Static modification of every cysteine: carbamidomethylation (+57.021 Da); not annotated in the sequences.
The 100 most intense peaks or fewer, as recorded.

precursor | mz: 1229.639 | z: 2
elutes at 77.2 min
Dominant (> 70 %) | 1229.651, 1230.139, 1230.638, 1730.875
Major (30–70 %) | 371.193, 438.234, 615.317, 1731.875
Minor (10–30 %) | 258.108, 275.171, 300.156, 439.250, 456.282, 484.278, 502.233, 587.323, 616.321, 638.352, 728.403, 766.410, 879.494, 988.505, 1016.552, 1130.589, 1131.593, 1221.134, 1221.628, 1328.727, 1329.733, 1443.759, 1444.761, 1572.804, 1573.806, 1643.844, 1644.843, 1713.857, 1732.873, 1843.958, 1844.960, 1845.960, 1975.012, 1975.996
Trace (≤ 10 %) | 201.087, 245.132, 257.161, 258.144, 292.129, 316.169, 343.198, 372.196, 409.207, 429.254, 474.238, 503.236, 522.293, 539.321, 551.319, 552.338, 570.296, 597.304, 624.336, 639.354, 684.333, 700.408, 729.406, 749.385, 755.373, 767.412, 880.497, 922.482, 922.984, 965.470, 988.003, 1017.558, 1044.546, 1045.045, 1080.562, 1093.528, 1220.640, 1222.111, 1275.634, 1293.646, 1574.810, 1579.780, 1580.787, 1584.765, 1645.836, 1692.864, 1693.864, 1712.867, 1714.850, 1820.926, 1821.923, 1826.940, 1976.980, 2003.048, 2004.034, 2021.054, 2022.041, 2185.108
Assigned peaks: y2 275.171, y3 438.234, y4 551.319, y5 638.352, y6 766.410, y7 879.494, y8 1016.552, y9 1130.589, y12 1443.759, y13 1572.804, y14 1643.844, y15 1730.875, y16 1843.958, y16++ 922.482, y17 1975.012, y17++ 988.003, y18++ 1044.546, b3 300.156, b4 371.193, b5 484.278, b6 615.317, b7 728.403, b15 1579.780, b16 1692.864, b17 1820.926, b19 2021.054, y2-H2O 257.161, y2-NH3 258.144, y6-NH3 749.385, y15-H2O 1712.867, y15-NH3 1713.857, y16-NH3 1826.940, b6-H2O 597.304, a4 343.198, a5 456.282, a6 587.323, a7 700.408, parent-H2O++ 1220.640, parent-NH3++ 1221.134, parent++ 1229.651, internal-EA 201.087, internal-LM 245.132, internal-GEA 258.108, internal-YQ 292.129, internal-ALM 316.169, internal-ALMI 429.254, b4 13C 372.196, b6 13C 616.321, y5 13C 639.354, b7 13C 729.406, y6 13C 767.412, y7 13C 880.497, y16++ 13C 922.984, y17++ 13C 988.505, y8 13C 1017.558, y18++ 13C 1045.045, y9 13C 1131.593, parent-NH3++ 13C 1221.628, parent-NH3++ 13C2 1222.111, parent++ 13C 1230.139, parent++ 13C2 1230.638, y12 13C 1444.761, y13 13C 1573.806, y13 13C2 1574.810, b15 13C 1580.787, y14 13C 1644.843, y14 13C2 1645.836, b16 13C 1693.864, y15-NH3 13C 1714.850, y15 13C 1731.875, y15 13C2 1732.873, b17 13C 1821.923, y16 13C 1844.960, y16 13C2 1845.960, y17 13C 1975.996, y17 13C2 1976.980, b19 13C 2022.041
Proposed peptide: IGEALMISAEDVVNHIQSIYQK - 0.99
Mods: none
Molecular formula: C108H176N28O35S
Protein match: PAS domain-containing protein (GPY51_04735, A0A6L9JJW5)
Residues: 174-195
Protein's organism: Photorhabdus laumondii
Neutral mass: 2457.263 Da

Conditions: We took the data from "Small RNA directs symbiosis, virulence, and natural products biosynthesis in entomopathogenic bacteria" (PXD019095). The sample originates from Photorhabdus laumondii. The study examines how the Hfq-dependent small RNA ArcZ controls specialized metabolite production in entomopathogenic bacteria by base-pairing with the mRNA of the repressor HexA. Label-free proteomics of bacterial cell pellets was used alongside transcriptomics to describe the regulon. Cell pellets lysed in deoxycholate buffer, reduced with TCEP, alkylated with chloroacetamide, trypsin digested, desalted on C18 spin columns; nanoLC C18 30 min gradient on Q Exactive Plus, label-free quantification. The peptides result from digestion with trypsin.